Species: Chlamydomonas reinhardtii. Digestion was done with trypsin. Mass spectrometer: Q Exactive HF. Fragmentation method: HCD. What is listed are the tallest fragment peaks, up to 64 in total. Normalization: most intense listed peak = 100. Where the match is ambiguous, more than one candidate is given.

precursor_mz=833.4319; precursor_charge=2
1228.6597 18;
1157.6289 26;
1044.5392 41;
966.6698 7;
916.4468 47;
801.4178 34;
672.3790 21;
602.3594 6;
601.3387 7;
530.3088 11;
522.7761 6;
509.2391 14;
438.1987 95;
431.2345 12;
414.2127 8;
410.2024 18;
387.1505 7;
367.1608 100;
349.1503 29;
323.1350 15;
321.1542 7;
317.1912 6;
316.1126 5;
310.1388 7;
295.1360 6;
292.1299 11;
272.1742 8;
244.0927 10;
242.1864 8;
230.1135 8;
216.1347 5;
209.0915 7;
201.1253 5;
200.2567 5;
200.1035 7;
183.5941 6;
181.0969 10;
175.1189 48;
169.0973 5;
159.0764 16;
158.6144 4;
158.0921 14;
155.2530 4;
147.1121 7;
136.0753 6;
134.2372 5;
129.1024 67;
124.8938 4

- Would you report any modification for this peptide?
  Yes, it bears cyclisation to pyroglutamate on the N-terminus.

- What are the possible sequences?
  [Gln->pyro-Glu]-QPTGAALKDEAAVNAAR, 0.99

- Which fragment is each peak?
  367.1608 b4, 438.1987 b5, 175.1189 y1, 916.4468 y9, 1044.5392 y10, 801.4178 y8, 349.1503 b4-H2O, 1157.6289 y11, 672.3790 y7, 410.2024 a5, 1228.6597 y12, 159.0764 int. TG, 158.0921 y1-NH3, 509.2391 b6, 431.2345 y4, 292.1299 b3-H2O, 530.3088 y5, 181.0969 a2, 242.1864 int. LK, 230.1135 int. TGA, 414.2127 y4-NH3, 200.1035 int. GAA, 387.1505 int. DEAA, 601.3387 y6, 310.1388 b3, 209.0915 b2, 317.1912 y3, 522.7761 y10++, 316.1126 int. DEA

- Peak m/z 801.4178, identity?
  m/z 801.4178: y8, the last 8 residues (EAAVNAAR), charge 1+.